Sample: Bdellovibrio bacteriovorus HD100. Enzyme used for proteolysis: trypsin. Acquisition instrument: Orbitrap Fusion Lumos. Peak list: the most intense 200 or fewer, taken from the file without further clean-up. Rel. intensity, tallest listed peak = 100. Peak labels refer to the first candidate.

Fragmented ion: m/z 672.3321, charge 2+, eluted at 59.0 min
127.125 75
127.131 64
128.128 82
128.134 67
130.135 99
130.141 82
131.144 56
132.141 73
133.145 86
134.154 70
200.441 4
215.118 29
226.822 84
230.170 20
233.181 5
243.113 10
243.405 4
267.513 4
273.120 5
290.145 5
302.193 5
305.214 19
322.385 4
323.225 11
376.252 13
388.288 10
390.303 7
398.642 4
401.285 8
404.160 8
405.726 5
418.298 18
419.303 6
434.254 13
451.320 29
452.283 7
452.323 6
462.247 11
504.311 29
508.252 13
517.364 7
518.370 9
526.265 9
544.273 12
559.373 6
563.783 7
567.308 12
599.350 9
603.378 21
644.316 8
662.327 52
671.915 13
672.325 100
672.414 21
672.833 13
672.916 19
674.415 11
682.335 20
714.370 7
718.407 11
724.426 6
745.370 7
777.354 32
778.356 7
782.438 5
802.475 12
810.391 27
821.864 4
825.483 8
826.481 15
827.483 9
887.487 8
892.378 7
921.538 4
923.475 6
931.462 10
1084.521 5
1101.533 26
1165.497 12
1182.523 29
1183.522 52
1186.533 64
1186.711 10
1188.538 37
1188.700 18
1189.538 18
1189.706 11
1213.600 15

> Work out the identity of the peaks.
290.145 = y2 +DR, 662.327 = y5 +QIM, 777.354 = y6 +D, 892.378 = y7 +D, 452.283 = b1 +(tmtpro)-F, 567.308 = b2 +D, 682.335 = b3 +D, 810.391 = b4 +Q, 923.475 = b5 +I, 273.120 = y2-NH3, 404.160 = y3-NH3, 644.316 = y5-H2O, 305.214 = whole tag, 127.125 = reporter, 127.131 = reporter, 128.128 = reporter, 128.134 = reporter, 130.135 = reporter, 130.141 = reporter, 131.144 = reporter, 132.141 = reporter, 133.145 = reporter, 134.154 = reporter, 778.356 = y6 isotope

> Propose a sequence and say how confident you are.
(tmtpro)-FDDQIMDR (confidence 0.99)
Likely interfering peptide: (tmtpro)-AQVAQIAGK(tmtpro)PSSEVSMIHAR, charge 4, m/z 672.88; its peaks: 504.311 = b2, 603.378 = b3, 674.415 = b4, 714.370 = y6, 802.475 = b5, 1213.600 = y11